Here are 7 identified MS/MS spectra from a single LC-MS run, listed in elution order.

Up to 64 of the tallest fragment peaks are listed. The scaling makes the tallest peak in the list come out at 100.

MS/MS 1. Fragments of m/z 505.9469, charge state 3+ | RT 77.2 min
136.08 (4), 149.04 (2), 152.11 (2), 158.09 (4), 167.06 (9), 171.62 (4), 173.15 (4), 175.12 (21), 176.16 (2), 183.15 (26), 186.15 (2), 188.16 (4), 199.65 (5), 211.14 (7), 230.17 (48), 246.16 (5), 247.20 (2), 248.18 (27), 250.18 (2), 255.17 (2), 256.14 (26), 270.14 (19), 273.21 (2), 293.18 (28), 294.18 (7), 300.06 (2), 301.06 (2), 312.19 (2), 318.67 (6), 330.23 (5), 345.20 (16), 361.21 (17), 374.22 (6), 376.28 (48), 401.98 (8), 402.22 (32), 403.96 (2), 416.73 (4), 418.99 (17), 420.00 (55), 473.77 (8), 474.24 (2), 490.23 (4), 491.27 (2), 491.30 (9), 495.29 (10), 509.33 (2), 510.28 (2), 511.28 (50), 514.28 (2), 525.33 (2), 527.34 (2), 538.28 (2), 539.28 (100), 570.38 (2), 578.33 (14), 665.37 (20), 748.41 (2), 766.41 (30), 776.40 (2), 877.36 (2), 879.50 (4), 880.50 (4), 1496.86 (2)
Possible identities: {"[+229.1629]-DGHPLTSSDK[+229.1629] at M+1": "almost certain, 99%"}
Formula: C59[13C]8H109N15[15N]2O22; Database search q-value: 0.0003; Order taken from the database: none
Ion assignments:
* 183.15 = int PL-CO
* 211.14 = int PL
* 230.17 = cleaved tag
* 246.16 = y2++
* 270.14 = b3++
* 294.18 = int PLT-H2O
* 312.19 = int PLT
* 318.67 = b4++
* 345.20 = b1+
* 374.22 = a2+
* 376.28 = y1+
* 402.22 = b2+
* 416.73 = b6-H2O++
* 491.30 = y2+
* 511.28 = a3+
* 539.28 = b3+
* 578.33 = y3+
* 665.37 = y4+
* 748.41 = y5-H2O+
* 766.41 = y5+
* 879.50 = y6+
* 880.50 = y6+ 13C

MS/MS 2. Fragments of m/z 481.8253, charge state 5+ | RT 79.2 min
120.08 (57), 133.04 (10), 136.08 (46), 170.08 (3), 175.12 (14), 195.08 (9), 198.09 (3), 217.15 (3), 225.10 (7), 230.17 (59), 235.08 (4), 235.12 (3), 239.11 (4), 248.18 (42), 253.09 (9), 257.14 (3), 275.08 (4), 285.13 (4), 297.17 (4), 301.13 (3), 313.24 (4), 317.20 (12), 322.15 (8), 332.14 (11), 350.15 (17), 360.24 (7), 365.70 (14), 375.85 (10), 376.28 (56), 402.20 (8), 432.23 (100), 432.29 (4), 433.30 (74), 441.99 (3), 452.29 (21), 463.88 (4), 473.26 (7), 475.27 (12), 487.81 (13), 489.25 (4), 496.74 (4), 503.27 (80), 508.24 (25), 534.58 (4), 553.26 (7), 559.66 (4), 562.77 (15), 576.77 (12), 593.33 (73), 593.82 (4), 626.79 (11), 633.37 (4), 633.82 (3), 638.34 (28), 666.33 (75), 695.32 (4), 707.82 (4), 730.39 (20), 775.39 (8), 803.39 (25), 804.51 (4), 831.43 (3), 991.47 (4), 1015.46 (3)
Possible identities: {"[+229.1629]-SDAYHPDHFNC[+57.0215]THC[+57.0215]GK[+229.1629] at M+1": "almost certain, 99%"}
Formula: C97[13C]8H152N28[15N]2O31S2; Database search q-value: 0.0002; Order taken from the database: P6-D7
Ion assignments:
* 120.08 = immonium F
* 133.04 = immonium C(cam)
* 136.08 = immonium Y
* 217.15 = y2++
* 225.10 = int DH-CO
* 230.17 = cleaved tag
* 235.12 = int HP
* 239.11 = int TH
* 253.09 = int DH
* 257.14 = int HF-CO
* 275.08 = int NC[+57.0215]
* 285.13 = int HF
* 297.17 = y3++
* 301.13 = int YH
* 317.20 = b1+
* 350.15 = int HPD
* 365.70 = y4++
* 376.28 = y1+
* 402.20 = b5++
* 432.23 = b2+
* 433.30 = y2+
* 463.88 = y9+++
* 475.27 = a3+
* 503.27 = b3+
* 508.24 = b7++
* 534.58 = y11+++
* 553.26 = y7++
* 576.77 = b8++
* 593.33 = y3+
* 626.79 = y8++
* 638.34 = a4+
* 666.33 = b4+
* 695.32 = y9++
* 730.39 = y4+
* 775.39 = a5+
* 803.39 = b5+
* 831.43 = y5+
* 991.47 = y6+
* 1015.46 = b7+

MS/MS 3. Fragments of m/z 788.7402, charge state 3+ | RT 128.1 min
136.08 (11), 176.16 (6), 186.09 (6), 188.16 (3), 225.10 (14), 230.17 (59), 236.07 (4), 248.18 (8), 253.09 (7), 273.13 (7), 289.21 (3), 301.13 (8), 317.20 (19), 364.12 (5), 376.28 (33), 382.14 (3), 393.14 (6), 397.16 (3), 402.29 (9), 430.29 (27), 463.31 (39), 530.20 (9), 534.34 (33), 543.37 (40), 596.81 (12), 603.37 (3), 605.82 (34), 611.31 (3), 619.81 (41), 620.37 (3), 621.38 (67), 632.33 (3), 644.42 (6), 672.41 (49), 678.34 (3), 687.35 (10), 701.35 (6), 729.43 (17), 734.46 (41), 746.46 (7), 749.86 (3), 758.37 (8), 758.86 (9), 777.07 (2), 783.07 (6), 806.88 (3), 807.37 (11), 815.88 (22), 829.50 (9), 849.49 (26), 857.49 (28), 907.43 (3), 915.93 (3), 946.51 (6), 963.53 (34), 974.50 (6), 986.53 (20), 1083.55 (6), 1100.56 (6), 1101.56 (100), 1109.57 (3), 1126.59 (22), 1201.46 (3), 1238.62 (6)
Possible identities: {"[+229.1629]-SLLEGQEDHYNN[+0.9840]LSASK[+229.1629]": "almost certain, 99%"}
Formula: C96[13C]8H164N24[15N]2O36; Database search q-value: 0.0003; Order taken from the database: none
Ion assignments:
* 136.08 = immonium Y
* 186.09 = int GQ
* 225.10 = int DH-CO
* 230.17 = cleaved tag
* 253.09 = int DH
* 273.13 = int HY-CO
* 289.21 = a1+
* 301.13 = int HY
* 317.20 = b1+
* 364.12 = int EDH-H2O
* 376.28 = y1+
* 382.14 = int EDH
* 393.14 = int YNN[+0.9840]
* 402.29 = a2+
* 430.29 = b2+
* 463.31 = y2+
* 530.20 = int DHYN
* 534.34 = y3+
* 543.37 = b3+
* 603.37 = y4-H2O+
* 611.31 = b9-NH3++
* 619.81 = b9++
* 621.38 = y4+
* 632.33 = y9++
* 644.42 = a4+
* 672.41 = b4+
* 701.35 = b10++
* 729.43 = b5+
* 734.46 = y5+
* 749.86 = b11-NH3++
* 758.37 = b11++
* 758.86 = b11++ 13C
* 783.07 = parent-NH3+++
* 806.88 = b12-H2O++
* 807.37 = b12-NH3++
* 815.88 = b12++
* 829.50 = a6+
* 849.49 = y6+
* 857.49 = b6+
* 907.43 = b14-NH3++
* 915.93 = b14++
* 946.51 = y7-NH3+
* 963.53 = y7+
* 986.53 = b7+
* 1083.55 = b8-H2O+
* 1101.56 = b8+
* 1109.57 = y8-NH3+
* 1126.59 = y8+
* 1238.62 = b9+

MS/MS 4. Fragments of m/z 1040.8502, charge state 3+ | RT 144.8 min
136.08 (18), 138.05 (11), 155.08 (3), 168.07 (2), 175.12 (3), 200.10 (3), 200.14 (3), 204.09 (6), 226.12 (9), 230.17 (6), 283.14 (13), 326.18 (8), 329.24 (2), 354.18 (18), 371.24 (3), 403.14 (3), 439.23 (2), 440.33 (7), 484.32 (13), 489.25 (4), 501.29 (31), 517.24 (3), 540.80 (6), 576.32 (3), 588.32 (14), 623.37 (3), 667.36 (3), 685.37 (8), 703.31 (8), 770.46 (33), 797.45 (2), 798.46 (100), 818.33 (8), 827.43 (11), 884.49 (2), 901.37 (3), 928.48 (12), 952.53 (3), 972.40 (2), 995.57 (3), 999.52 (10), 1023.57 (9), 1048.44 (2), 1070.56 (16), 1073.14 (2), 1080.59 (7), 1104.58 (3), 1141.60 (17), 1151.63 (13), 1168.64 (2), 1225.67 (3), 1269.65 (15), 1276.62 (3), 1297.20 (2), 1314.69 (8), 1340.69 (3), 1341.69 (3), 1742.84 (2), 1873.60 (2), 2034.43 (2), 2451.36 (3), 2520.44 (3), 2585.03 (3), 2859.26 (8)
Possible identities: {"[+229.1629]-VGDSPIPGAGAYADDTAGAAAATGNGDILM[+15.9949]R": "highly likely, 90%"}
Formula: C128[13C]4H211N36[15N]O48S; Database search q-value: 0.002; Order taken from the database: G2-D3, P7-G8, A13-M30
Ion assignments:
* 136.08 = immonium Y
* 155.08 = int PG
* 175.12 = y1+
* 200.10 = int AGA
* 226.12 = int PGA
* 230.17 = cleaved tag
* 283.14 = int PGAG
* 329.24 = b1+
* 354.18 = int PGAGA
* 371.24 = y3-CH4SO+
* 403.14 = int ADDT
* 484.32 = y4-CH4SO+
* 501.29 = b3+
* 517.24 = int PGAGAY
* 588.32 = b4+
* 667.36 = b5-H2O+
* 685.37 = b5+
* 770.46 = a6+
* 798.46 = b6+
* 827.43 = y8-CH4SO+
* 928.48 = y9-CH4SO+
* 952.53 = b8+
* 995.57 = a9+
* 999.52 = y10-CH4SO+
* 1023.57 = b9+
* 1070.56 = y11-CH4SO+
* 1080.59 = b10+
* 1141.60 = y12-CH4SO+
* 1151.63 = b11+
* 1269.65 = y14-CH4SO+
* 1314.69 = b12+
* 1340.69 = y15-CH4SO+
* 1341.69 = y15-CH4SO+ 13C

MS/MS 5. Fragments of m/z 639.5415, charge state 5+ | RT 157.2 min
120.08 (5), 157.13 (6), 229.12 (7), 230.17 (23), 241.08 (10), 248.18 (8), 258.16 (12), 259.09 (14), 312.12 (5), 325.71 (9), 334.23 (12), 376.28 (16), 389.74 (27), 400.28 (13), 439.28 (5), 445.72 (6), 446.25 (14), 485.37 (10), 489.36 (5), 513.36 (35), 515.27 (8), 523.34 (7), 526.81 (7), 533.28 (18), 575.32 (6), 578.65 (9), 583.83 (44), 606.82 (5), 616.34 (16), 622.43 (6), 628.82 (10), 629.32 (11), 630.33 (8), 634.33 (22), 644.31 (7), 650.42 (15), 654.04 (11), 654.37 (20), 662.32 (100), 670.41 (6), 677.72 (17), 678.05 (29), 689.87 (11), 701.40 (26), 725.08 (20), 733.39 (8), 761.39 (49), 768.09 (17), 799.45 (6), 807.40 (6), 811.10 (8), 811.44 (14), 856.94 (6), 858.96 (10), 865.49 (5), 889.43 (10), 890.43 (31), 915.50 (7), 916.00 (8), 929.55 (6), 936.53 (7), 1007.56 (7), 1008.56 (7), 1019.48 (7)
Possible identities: {"[+229.1629]-SESEVEEAAAIIAQRPDNPREFFK[+229.1629] at M+2": "almost certain, 98%"}
Formula: C135[13C]8H225N35[15N]2O45; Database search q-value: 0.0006; Order taken from the database: S1-E2, A13-R15, P16-D17, P19-R20
Ion assignments:
* 120.08 = immonium F
* 229.12 = int EV
* 230.17 = cleaved tag
* 241.08 = int EE-H2O
* 259.09 = int EE
* 376.28 = y1+
* 446.25 = b2+
* 515.27 = b3-H2O+
* 523.34 = y2+
* 526.81 = y6++
* 533.28 = b3+
* 575.32 = y7-NH3++
* 578.65 = y12+++
* 583.83 = y7++
* 616.34 = y13+++
* 634.33 = a4+
* 644.31 = b4-H2O+
* 654.04 = y14+++
* 654.37 = y14+++ 13C
* 662.32 = b4+
* 670.41 = y3+
* 677.72 = y15+++
* 678.05 = y15+++ 13C
* 689.87 = y9++
* 701.40 = y16+++
* 725.08 = y17+++
* 733.39 = a5+
* 761.39 = b5+
* 768.09 = y18+++
* 799.45 = y4+
* 811.10 = y19+++
* 811.44 = y19+++ 13C
* 858.96 = y12-NH3++
* 890.43 = b6+
* 915.50 = y13-NH3++
* 916.00 = y13-NH3++ 13C
* 1007.56 = y15-NH3++
* 1019.48 = b7+

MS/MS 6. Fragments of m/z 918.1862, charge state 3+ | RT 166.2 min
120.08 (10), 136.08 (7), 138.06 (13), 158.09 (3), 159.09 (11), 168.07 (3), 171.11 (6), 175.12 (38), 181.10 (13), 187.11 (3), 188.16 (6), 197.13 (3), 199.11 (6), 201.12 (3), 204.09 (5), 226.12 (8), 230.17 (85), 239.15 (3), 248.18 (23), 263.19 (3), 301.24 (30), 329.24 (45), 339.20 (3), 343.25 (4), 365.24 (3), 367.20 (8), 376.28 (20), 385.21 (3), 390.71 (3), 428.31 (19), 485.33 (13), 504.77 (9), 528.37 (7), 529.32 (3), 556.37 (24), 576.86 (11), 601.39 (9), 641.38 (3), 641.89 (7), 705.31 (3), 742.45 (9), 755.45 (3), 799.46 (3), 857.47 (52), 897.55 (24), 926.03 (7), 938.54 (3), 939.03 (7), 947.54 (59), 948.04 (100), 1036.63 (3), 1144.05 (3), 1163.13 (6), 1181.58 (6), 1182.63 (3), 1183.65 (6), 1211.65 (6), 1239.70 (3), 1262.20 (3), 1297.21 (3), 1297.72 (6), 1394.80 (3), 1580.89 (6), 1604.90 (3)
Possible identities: {"[+229.1629]-VVGAWDPTVSVEEVRPQITALVR at M+2": "almost certain, 99%"}
Formula: C121[13C]4H205N32[15N]O36; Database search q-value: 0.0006; Order taken from the database: P7-S10, V11-E12, V14-R15, P16-A20, L21-V22
Ion assignments:
* 158.09 = y1-NH3+
* 159.09 = immonium W
* 171.11 = int PT-CO
* 175.12 = y1+
* 181.10 = int PT-H2O
* 187.11 = int VS
* 199.11 = int PT
* 201.12 = int TV
* 226.12 = int PQ
* 230.17 = cleaved tag
* 301.24 = a1+
* 329.24 = b1+
* 339.20 = int PQI
* 385.21 = int PTVS
* 428.31 = b2+
* 485.33 = b3+
* 528.37 = a4+
* 556.37 = b4+
* 576.86 = y10++
* 641.38 = y11++
* 641.89 = y11++ 13C
* 742.45 = b5+
* 755.45 = y13++
* 857.47 = b6+
* 897.55 = y8+
* 938.54 = y17-H2O++
* 939.03 = y17-NH3++
* 947.54 = y17++
* 948.04 = y17++ 13C
* 1036.63 = y9-NH3+
* 1182.63 = b20++
* 1211.65 = y22++

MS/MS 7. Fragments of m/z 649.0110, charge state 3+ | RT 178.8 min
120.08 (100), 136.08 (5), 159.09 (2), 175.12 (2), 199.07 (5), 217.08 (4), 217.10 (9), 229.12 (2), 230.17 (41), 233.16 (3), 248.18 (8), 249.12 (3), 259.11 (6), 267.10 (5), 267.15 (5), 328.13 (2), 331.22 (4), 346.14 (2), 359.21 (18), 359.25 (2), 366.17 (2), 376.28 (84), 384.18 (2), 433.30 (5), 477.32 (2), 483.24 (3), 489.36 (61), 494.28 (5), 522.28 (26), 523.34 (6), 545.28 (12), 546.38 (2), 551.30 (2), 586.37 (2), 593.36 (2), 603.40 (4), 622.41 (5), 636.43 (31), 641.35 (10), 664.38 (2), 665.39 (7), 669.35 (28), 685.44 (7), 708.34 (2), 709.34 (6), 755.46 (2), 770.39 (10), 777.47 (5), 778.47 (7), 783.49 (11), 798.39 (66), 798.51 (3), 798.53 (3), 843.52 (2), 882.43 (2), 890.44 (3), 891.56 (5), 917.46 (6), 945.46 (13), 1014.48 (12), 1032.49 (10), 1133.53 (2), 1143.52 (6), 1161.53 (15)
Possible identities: {"[+229.1629]-EYFEFSEFFLK[+229.1629] at M+1": "almost certain, 99%"}
Formula: C91[13C]8H136N14[15N]2O24; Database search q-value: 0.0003; Order taken from the database: none
Ion assignments:
* 120.08 = immonium F
* 136.08 = immonium Y
* 199.07 = int SE-H2O
* 217.08 = int SE
* 230.17 = cleaved tag
* 331.22 = a1+
* 359.21 = b1+
* 359.25 = y1-NH3+
* 376.28 = y1+
* 489.36 = y2+
* 494.28 = a2+
* 522.28 = b2+
* 636.43 = y3+
* 641.35 = a3+
* 669.35 = b3+
* 770.39 = a4+
* 783.49 = y4+
* 798.39 = b4+
* 917.46 = a5+
* 945.46 = b5+
* 1014.48 = b6-H2O+
* 1032.49 = b6+
* 1133.53 = a7+
* 1143.52 = b7-H2O+
* 1161.53 = b7+

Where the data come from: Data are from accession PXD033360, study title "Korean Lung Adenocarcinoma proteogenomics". This one is from Homo sapiens. Sample conditions: material: lung tissue; clinical group: never-smoker lung adenocarcinoma without EGFR or ALK alteration; extract: tryptic peptides, high-pH reversed-phase fraction, global proteome; fraction: 4. The peptides result from digestion with trypsin. MS2 spectra: HCD, acquired on Q Exactive.